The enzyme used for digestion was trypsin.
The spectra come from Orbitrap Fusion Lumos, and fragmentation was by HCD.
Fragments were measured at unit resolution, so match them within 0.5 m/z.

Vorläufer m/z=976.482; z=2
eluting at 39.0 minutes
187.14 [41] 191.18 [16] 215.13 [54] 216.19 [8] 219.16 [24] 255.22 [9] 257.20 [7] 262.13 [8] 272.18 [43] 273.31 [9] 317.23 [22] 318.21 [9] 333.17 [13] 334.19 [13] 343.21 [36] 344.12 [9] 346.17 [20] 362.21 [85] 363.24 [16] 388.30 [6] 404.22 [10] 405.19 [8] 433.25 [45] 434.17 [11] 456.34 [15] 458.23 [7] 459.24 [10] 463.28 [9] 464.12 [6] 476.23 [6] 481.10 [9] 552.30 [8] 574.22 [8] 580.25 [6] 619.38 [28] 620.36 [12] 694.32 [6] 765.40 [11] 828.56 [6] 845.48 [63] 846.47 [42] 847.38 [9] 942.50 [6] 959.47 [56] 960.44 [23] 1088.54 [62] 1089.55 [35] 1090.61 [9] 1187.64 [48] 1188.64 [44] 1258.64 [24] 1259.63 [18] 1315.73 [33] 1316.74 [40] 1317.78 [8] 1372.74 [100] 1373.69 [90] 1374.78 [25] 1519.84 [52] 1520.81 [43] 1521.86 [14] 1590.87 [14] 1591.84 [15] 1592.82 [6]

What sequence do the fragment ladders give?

In neutral form, the 2+ precursor at m/z 976.482 has a mass of 1950.949 Da.

y ladder from the C-terminus, baseline water + proton = 19.018:
y2 272.18: +253.16 = a gap that could be P + R
y3 343.21: +71.03 = A
y4 456.34: +113.13 = L/I
y5 619.38: +163.04 = Y
y7 845.48: +226.10 = a gap that could be E + P, or L/I + L/I
y8 959.47: +113.99 = N
y9 1088.54: +129.07 = E
y10 1187.64: +99.10 = V
y11 1258.64: +71.00 = A
y12 1315.73: +57.09 = G
y13 1372.74: +57.01 = G
y14 1519.84: +147.10 = F
y15 1590.87: +71.03 = A
Going from the last y ion to the whole peptide (MH+): 361.09 = a gap, not read here

The b ladder begins at 1.007 (a proton) and is read from the N-terminus:
b2 215.13: +214.12 = a gap that could be D + V, or L/I + T
b3 362.21: +147.08 = F
b4 433.25: +71.04 = A
b5 580.25: +147.00 = F
b ion 694.32: +114.07 = a mass that would fit N, or G + G
b ion 765.40: +71.08 = A

That gives (214.12 Da)FAFGGAVEN(226.10 Da)YLA(253.16 Da); these steps do not settle the rest. Mass does not tell L from I, so L stands for either.

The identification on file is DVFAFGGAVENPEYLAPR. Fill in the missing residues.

DV accounts for the 214.12 gap (calc. 214.095).
PE accounts for the 226.10 gap (calc. 226.095).
PR accounts for the 253.16 gap (calc. 253.154).
The peptide's calculated mass is 1950.948 Da.

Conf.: 0.99
Peaks accounted for: 1372.74 y13, 1373.69 y13 iso1, 362.21 b3, 845.48 y7, 1088.54 y9, 959.47 y8, 215.13 b2, 1519.84 y14, 1187.64 y10, 433.25 b4, 1188.64 y10 iso1, 1520.81 y14 iso1, 272.18 y2, 846.47 y7 iso1, 187.14 a2, 343.21 y3, 1089.55 y9 iso1, 1315.73 y12, 619.38 y5, 1258.64 y11, 960.44 y8 iso1, 1259.63 y11 iso1, 363.24 b3 iso1, 456.34 y4, 1591.84 y15 iso1, 1590.87 y15, 620.36 y5 iso1, 434.17 b4 iso1, 765.40 b8, 255.22 y2-NH3, 552.30 a5, 694.32 b7, 580.25 b5, 942.50 y8-NH3, 828.56 y7-NH3